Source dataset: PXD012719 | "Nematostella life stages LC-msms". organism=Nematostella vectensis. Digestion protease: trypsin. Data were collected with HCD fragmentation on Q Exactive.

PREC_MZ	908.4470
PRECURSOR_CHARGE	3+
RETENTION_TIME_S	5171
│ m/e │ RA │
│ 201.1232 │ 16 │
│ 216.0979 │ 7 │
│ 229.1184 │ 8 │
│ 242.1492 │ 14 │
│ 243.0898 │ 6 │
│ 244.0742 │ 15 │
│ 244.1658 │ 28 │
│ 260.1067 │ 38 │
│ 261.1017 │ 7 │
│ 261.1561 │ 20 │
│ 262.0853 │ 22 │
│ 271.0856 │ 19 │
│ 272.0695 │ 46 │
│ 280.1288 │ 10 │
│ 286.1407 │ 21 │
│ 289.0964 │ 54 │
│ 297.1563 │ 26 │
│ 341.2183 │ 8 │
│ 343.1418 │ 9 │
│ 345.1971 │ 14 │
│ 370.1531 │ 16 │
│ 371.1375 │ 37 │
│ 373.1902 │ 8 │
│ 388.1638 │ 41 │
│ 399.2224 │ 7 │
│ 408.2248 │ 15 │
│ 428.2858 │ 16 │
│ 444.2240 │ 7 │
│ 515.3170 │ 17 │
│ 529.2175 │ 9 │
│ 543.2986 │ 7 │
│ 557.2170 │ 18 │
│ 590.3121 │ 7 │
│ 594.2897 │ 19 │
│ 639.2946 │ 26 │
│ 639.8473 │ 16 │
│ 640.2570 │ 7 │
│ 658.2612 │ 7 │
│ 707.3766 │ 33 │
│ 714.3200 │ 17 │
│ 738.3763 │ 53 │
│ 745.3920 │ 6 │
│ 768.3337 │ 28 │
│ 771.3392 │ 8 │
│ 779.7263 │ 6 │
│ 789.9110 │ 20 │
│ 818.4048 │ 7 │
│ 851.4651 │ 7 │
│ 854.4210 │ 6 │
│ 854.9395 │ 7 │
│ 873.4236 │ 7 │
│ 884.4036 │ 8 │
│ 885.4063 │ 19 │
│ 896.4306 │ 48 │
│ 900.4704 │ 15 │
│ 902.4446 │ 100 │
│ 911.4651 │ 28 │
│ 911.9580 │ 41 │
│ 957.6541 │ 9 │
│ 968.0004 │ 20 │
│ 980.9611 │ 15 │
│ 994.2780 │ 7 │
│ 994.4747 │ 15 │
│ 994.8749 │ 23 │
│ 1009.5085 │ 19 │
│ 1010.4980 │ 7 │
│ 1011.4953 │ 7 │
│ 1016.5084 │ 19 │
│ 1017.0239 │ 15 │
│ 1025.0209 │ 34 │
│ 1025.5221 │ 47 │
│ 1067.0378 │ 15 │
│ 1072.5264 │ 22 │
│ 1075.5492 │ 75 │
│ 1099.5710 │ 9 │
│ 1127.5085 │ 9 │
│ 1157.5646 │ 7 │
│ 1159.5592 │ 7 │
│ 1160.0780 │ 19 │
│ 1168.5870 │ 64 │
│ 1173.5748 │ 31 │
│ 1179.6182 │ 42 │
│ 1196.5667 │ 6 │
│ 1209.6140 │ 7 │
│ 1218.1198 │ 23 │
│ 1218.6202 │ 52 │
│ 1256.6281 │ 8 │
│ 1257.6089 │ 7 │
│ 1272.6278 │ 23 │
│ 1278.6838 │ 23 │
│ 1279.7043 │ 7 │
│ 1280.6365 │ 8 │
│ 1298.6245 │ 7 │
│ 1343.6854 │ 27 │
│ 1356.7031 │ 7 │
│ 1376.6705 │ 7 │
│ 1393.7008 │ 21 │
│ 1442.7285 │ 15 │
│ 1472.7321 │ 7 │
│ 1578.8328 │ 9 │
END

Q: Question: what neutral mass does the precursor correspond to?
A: Computed: 2722.319 Da. Method: (m/z − 1.00728) × 3.

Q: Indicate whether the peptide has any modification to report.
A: Yes, as follows: carbamidomethylation on C2 and carbamidomethylation on C19.

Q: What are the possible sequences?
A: {"QC(cam)VWTNINEGKDVGLIKEC(cam)AFNK": "very high, 99%"}

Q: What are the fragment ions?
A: y2 +NK = 261.1561, y3 +F = 408.2248, y5 +C(cam)A = 639.2946, y6 +E = 768.3337, y7 +K = 896.4306, y8 +I = 1009.5085, y10 +GL = 1179.6182, y10^2 = 590.3121, y11 +V = 1278.6838, y11^2 = 639.8473, y12 +D = 1393.7008, y14 +GK = 1578.8328, y14^2 = 789.9110, y16^2 +NE = 911.4651, y17^2 +I = 968.0004, y18^2 +N = 1025.0209, y19^2 +T = 1075.5492, y20^2 +W = 1168.5870, y21^2 +V = 1218.1198, b2 +QC(cam) = 289.0964, b3 +V = 388.1638, y12-NH3 = 1376.6705, y18-NH3^2 = 1016.5084, y19-NH3^2 = 1067.0378, y20-NH3^2 = 1160.0780, y21-NH3^2 = 1209.6140, b2-H2O = 271.0856, b2-NH3 = 272.0695, b3-H2O = 370.1531, b3-NH3 = 371.1375, b4-NH3 = 557.2170, b5-NH3 = 658.2612, b7-H2O = 884.4036, b9-H2O = 1127.5085, b12-H2O^2 = 714.3200, a2 = 261.1017, parent-H2O^3 = 902.4446, internal TN = 216.0979, y18^2 isotope = 1025.5221, y21^2 isotope = 1218.6202
Further peaks fit a co-eluting peptide: MGAIVAVTGDGVNDSPALK, charge 2, m/z 907.97; its peaks: b3 = 260.1067, b4 = 373.1902, y4 = 428.2858, y5 = 515.3170, b6 = 543.2986, y11 = 1072.5264, y12 = 1173.5748, y14 = 1343.6854